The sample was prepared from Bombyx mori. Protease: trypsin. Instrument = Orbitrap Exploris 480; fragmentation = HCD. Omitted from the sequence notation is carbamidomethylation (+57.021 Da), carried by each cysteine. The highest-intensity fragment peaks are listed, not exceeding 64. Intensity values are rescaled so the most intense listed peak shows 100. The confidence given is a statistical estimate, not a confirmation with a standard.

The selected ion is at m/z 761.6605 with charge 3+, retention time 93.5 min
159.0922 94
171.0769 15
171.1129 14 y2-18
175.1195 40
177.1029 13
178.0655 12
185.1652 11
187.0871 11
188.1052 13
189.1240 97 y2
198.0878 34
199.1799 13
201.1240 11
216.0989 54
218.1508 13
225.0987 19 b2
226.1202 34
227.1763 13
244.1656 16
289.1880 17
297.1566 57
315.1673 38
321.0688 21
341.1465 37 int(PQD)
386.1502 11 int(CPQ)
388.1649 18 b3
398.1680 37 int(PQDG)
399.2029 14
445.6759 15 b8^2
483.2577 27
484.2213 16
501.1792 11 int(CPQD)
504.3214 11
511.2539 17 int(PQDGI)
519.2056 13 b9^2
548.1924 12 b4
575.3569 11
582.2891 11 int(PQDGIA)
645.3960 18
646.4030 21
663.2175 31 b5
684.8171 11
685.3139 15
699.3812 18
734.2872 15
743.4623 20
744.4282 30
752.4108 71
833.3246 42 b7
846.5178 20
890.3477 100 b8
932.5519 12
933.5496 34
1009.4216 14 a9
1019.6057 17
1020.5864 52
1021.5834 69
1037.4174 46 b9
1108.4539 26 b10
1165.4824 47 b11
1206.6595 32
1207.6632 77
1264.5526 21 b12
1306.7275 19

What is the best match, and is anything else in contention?
SHYCDVAGFAGVCCPQDGIAV
Conf.: 0.99